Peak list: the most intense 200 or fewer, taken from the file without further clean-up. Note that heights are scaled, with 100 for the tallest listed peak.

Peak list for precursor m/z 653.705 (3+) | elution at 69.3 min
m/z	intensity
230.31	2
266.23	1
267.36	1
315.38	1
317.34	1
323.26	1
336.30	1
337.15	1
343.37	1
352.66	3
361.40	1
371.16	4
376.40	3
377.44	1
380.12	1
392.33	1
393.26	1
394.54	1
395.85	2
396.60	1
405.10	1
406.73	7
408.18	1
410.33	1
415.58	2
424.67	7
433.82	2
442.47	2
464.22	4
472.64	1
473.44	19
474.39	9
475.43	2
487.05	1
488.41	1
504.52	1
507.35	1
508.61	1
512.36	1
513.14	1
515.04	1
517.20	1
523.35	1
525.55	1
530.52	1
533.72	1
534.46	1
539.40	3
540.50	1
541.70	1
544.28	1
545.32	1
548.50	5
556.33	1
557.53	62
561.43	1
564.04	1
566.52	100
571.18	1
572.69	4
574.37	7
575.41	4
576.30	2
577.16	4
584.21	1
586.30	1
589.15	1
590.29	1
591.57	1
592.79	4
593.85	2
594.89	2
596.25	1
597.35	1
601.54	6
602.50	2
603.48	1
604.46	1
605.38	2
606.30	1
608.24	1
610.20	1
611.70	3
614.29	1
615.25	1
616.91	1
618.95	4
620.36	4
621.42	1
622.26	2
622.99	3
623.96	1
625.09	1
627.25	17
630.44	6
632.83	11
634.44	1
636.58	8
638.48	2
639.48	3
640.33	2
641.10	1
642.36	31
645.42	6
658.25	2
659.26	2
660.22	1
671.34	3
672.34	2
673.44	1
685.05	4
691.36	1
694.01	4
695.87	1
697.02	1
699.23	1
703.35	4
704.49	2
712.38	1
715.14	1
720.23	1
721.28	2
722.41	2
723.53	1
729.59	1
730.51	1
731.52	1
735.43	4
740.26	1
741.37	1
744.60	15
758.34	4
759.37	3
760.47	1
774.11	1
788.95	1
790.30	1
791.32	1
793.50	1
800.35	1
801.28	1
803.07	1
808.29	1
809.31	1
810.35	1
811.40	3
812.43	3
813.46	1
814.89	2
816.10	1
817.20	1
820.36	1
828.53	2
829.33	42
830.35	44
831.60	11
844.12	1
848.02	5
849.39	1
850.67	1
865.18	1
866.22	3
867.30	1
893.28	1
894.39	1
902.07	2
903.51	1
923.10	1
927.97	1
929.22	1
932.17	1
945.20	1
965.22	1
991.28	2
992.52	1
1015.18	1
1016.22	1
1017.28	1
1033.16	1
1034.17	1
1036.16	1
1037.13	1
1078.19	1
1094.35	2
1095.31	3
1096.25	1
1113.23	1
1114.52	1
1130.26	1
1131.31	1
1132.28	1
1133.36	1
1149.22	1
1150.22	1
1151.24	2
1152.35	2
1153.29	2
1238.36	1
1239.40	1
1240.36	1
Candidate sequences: {"[+229.1629]-ITQVSAPPAGSM[+15.9949]TPK[+229.1629]": 0.99}
Formula: C80[13C]8H149N19[15N]2O26S
Share of listed intensity explained: 14%
Backbone bonds with an ion: 6 of 14
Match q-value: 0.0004
Source protein: PTB domain-containing engulfment adapter protein 1 (GULP1, Q9UBP9)
Position in protein: 196-210
Taxon: Homo sapiens
Observed mass: 1958.093 Da
Ions assigned:
mz,ion
376.40,y(1)
377.44,y(1) 13C
473.44,y(2)
574.37,y(3)
601.54,y(10)^2+
671.34,b(4)
672.34,b(4) 13C
703.35,y(4)-18
704.49,y(4)-18 13C
811.40,b(6)-18
829.33,b(6)

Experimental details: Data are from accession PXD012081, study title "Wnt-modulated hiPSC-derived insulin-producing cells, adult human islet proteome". The sample comes from Homo sapiens. Conditions of this sample: run type: fraction series; material: hiPSC-derived pancreatic endocrine cells and adult pancreatic islets (mixed in TMT pool); extract: basic pH reversed-phase peptide fraction. Protease: trypsin. The spectra come from Orbitrap Fusion, and fragmentation was by CID. Fragment masses are of low resolution, good to about 0.5 m/z.